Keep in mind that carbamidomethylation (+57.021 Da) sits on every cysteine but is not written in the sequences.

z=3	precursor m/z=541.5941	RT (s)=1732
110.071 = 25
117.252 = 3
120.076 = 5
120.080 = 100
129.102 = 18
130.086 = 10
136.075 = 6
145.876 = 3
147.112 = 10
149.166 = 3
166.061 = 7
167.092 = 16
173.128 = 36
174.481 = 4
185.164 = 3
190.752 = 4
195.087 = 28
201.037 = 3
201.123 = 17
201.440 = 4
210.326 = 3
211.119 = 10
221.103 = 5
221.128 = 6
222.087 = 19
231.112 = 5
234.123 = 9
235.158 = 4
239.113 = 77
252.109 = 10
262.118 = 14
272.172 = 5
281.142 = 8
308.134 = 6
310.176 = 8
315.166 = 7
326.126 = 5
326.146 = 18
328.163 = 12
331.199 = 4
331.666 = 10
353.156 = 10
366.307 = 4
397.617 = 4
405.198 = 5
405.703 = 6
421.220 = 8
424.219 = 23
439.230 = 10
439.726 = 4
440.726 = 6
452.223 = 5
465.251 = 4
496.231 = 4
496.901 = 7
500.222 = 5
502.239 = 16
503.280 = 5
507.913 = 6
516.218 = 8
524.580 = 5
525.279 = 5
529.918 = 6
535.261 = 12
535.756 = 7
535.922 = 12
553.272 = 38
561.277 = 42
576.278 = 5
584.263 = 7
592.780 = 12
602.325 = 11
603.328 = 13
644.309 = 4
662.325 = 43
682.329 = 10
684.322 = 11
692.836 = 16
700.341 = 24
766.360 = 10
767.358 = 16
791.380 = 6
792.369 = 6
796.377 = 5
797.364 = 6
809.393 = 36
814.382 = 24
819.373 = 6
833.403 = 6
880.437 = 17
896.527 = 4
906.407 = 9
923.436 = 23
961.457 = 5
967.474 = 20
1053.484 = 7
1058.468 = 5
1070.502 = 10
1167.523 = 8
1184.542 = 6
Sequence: THSLNFNFTHNYK
Posterior probability: 99%
Close rivals: none close
PTMs: none
Monoisotopic mass: 1621.7637 Da
Precursor mass error: -2.0 ppm
Bonds covered: 12 of 12
Stretches of unproven order: none
Ion assignments: 110.071 -> immonium H, 120.080 -> immonium F, 129.102 -> y1-18, 130.086 -> y1-17, 136.075 -> immonium Y, 147.112 -> y1, 173.128 -> int(SL-28), 201.123 -> int(SL), 211.119 -> a2, 221.103 -> b2-18, 234.123 -> int(NF-28), 239.113 -> b2, 252.109 -> int(HN), 262.118 -> int(NF), 281.142 -> y4^2, 308.134 -> b3-18, 310.176 -> y2, 315.166 -> int(SLN), 326.146 -> b3, 331.666 -> y5^2, 353.156 -> int(THN), 405.198 -> y6^2, 421.220 -> b4-18, 424.219 -> y3, 439.230 -> b4, 452.223 -> int(HSLN), 500.222 -> int(NFTH), 507.913 -> y12^3, 516.218 -> int(THNY), 525.279 -> a5, 535.261 -> b5-18, 535.756 -> y8^2, 535.922 -> p-17^3, 553.272 -> b5, 561.277 -> y4, 584.263 -> y9-17^2, 592.780 -> y9^2, 644.309 -> y5-18, 662.325 -> y5, 682.329 -> b6-18, 684.322 -> y11-17^2, 692.836 -> y11^2, 700.341 -> b6, 791.380 -> y6-18, 792.369 -> y6-17, 796.377 -> b7-18, 797.364 -> b7-17, 809.393 -> y6, 814.382 -> b7, 906.407 -> y7-17, 923.436 -> y7, 961.457 -> b8, 1053.484 -> y8-17, 1070.502 -> y8, 1167.523 -> y9-17, 1184.542 -> y9

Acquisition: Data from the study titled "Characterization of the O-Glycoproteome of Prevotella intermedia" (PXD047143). Organism: Prevotella intermedia ATCC 25611 = DSM 20706. Sample details: strain: ATCC 25611. Digested with trypsin. Which instrument? Orbitrap Fusion Lumos.